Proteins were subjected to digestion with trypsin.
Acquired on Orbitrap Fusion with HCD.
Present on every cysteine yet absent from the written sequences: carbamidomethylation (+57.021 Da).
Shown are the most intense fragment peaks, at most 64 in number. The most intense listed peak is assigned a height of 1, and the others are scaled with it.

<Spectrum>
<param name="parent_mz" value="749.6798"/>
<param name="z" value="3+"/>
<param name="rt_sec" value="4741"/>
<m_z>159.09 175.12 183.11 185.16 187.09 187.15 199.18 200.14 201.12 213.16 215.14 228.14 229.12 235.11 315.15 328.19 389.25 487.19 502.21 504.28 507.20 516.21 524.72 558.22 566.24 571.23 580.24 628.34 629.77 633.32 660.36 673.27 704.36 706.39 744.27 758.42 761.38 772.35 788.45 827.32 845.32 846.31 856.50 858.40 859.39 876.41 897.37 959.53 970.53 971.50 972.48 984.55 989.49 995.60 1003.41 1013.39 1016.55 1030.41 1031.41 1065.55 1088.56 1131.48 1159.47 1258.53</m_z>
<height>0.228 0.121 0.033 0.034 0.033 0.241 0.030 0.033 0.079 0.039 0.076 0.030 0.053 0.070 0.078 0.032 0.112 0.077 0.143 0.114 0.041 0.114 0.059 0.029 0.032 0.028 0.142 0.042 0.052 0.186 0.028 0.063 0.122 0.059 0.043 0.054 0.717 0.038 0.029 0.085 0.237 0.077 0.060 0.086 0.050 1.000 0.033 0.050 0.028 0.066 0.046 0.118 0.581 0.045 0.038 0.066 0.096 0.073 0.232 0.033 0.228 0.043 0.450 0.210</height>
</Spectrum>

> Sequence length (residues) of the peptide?
Number of residues: 19.

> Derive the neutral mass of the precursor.
2246.018 Da, where the mass equals 3 times (m/z − 1.00728).

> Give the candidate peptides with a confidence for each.
DFSHPCTWQVLDGAEDTLR - firm, 99%

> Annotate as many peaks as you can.
159.09 (imm W) | 175.12 (y1) | 185.16 (int VL-CO) | 187.15 (int TL-CO) | 200.14 (int QV-CO) | 201.12 (int LD-CO) | 213.16 (int VL) | 215.14 (int TL) | 228.14 (int QV) | 229.12 (int LD) | 235.11 (a2) | 315.15 (int WQ) | 328.19 (int VLD) | 389.25 (y3) | 487.19 (b4) | 504.28 (y4) | 507.20 (b8-H2O^2+) | 516.21 (b8^2+) | 566.24 (b5-H2O) | 571.23 (b9-H2O^2+) | 580.24 (b9^2+) | 629.77 (b10^2+) | 633.32 (y5) | 704.36 (y6) | 761.38 (y7) | 772.35 (b13^2+) | 827.32 (b7-H2O) | 845.32 (b7) | 858.40 (y8-H2O) | 859.39 (y8-NH3) | 876.41 (y8) | 971.50 (y9-H2O) | 972.48 (y9-NH3) | 989.49 (y9) | 1003.41 (a8) | 1013.39 (b8-H2O) | 1031.41 (b8) | 1088.56 (y10) | 1131.48 (a9) | 1159.47 (b9) | 1258.53 (b10)

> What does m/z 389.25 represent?
m/z 389.25 is y3: the last 3 residues (TLR), charge 1+.

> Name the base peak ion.
The ion observed at m/z 876.41 is y8. It represents the last 8 residues (DGAEDTLR), charge 1+.

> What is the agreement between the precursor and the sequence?
The calculated m/z is 749.6760, so the error is +5.0 ppm.

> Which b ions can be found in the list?
b4, b7, b8, b9, b10 and b13.